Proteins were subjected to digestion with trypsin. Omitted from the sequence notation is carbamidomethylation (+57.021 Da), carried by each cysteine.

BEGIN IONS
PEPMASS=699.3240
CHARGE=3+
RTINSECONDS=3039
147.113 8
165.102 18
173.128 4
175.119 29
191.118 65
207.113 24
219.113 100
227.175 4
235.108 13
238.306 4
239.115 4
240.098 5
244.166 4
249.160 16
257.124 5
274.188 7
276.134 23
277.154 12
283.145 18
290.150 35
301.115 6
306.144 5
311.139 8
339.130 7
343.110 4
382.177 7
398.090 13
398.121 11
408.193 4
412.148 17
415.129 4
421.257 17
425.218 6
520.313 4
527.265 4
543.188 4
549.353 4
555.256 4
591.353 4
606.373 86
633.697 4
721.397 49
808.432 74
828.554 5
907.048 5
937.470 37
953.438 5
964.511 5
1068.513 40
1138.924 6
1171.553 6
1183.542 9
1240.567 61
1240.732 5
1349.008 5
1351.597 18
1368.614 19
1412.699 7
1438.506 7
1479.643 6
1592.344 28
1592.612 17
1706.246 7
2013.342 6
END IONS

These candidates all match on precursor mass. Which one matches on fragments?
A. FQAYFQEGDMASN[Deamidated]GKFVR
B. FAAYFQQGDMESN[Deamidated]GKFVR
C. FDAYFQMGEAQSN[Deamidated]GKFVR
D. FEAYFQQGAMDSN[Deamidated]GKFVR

Selected: B, FAAYFQQGDMESN[Deamidated]GKFVR. Matched fragment ions of the b and y series: 8 for A, 14 for B, 7 for C and 7 for D.

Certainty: very strong
Peak identities:
219.113 → b2
606.373 → y5
808.432 → y7
191.118 → a2
1240.567 → y11
721.397 → y6
1068.513 → y9
937.470 → y8
290.150 → b3
175.119 → y1
207.113 → AY-CO internal
276.134 → FQ internal
1368.614 → y12
283.145 → YF-CO internal
1351.597 → y12-NH3
421.257 → y3
235.108 → AY internal
1183.542 → y10
311.139 → YF internal
274.188 → y2
382.177 → AYF internal
1479.643 → y13-NH3
301.115 → QGD internal
306.144 → AAY internal
257.124 → QQ internal
549.353 → y4